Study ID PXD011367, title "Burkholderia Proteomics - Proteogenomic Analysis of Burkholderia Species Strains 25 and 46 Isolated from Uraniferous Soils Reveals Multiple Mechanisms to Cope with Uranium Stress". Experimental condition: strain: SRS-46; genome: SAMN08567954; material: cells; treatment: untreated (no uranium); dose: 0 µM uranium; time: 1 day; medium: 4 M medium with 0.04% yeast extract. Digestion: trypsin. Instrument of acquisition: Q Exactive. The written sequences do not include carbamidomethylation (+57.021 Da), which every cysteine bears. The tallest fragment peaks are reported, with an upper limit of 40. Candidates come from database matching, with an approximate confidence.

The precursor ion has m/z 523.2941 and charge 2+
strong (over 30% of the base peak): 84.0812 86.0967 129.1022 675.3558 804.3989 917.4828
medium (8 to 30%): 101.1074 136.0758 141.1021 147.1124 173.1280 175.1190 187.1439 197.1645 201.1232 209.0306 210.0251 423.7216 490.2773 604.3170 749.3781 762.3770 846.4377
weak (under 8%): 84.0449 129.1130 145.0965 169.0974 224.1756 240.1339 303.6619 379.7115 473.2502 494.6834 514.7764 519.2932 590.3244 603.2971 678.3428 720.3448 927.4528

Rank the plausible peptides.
{"KIEANPFAR": "99%"}

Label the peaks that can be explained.
84.0449 Imm-E-H2O, 84.0812 Imm-K-NH3, 86.0967 Imm-L/I, 101.1074 a1, 129.1130 Imm-R, 175.1190 y1, 224.1756 b2-H2O, 473.2502 y4-NH3, 490.2773 y4, 514.7764 parent-NH3^2+, 604.3170 y5, 675.3558 y6, 804.3989 y7, 917.4828 y8